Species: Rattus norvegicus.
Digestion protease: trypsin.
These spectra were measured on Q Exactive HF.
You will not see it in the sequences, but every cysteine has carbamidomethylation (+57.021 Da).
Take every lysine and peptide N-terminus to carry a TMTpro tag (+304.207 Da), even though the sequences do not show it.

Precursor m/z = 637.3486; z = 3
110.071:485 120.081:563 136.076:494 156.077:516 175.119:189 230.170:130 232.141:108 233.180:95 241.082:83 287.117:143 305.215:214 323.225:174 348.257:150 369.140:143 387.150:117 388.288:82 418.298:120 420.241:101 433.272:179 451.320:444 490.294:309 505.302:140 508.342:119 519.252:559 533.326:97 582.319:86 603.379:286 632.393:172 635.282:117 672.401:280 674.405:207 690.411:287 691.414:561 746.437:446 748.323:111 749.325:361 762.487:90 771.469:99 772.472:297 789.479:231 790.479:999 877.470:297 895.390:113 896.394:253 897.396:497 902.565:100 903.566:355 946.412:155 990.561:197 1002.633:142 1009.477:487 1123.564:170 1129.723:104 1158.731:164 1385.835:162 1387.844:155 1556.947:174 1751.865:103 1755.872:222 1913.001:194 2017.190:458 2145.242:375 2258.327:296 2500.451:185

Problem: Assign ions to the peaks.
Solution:
- 120.081: F immonium
- 175.119: y1
- 232.141: y2
- 305.215: intact tag
- 433.272: b1
- 490.294: b2
- 519.252: y5
- 603.379: b3
- 672.401: b4-H2O
- 690.411: b4
- 748.323: y7
- 771.469: b5-H2O
- 789.479: b5
- 895.390: y8
- 902.565: b6

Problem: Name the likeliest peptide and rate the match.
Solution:
1. QGLSVLLFNDGTEGR	almost certain

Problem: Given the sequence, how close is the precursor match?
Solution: theoretical_mz=637.3483; error=+0.5 ppm.

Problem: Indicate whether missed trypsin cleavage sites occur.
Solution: No missed sites.

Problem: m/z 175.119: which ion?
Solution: The peak at m/z 175.119 is y1: the last residue (R), charge 1+.

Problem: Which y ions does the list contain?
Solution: y1, y2, y5, y7 and y8.